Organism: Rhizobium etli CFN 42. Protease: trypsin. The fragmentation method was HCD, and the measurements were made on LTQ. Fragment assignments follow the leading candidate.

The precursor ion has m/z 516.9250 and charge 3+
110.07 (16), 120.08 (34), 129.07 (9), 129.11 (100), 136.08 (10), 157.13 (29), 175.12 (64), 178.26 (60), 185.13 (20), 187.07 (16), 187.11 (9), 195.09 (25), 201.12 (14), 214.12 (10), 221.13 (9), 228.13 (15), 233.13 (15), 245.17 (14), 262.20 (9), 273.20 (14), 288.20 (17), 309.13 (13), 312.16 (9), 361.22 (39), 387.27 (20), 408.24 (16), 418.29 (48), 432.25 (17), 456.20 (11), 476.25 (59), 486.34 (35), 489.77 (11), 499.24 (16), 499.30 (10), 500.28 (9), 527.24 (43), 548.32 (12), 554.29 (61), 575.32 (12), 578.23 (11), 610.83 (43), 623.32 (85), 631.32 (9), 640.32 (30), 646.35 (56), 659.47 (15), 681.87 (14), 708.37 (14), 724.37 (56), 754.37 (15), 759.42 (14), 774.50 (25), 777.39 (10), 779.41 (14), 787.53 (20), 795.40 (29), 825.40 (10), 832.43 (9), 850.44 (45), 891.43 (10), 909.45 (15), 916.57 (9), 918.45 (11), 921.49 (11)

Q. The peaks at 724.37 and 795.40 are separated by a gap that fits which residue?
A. Observed 71.03, residue mass 71.04, matched to alanine (A).

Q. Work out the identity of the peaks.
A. immonium H = 110.07 | immonium F = 120.08 | y1 = 175.12 | b2 = 195.09 | b3 = 309.13 | y5++ = 312.16 | y3 = 361.22 | b4 = 456.20 | y4 = 476.25 | a5 = 499.24 | b5 = 527.24 | y5 = 623.32 | b6 = 640.32 | y6 = 724.37 | b7 = 754.37 | y7-H2O = 777.39 | y7 = 795.40 | b8 = 825.40 | y8 = 909.45

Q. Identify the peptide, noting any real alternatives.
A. GHNFALNATFDSVR (0.99)

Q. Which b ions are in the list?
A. b2, b3, b4, b5, b6, b7 and b8.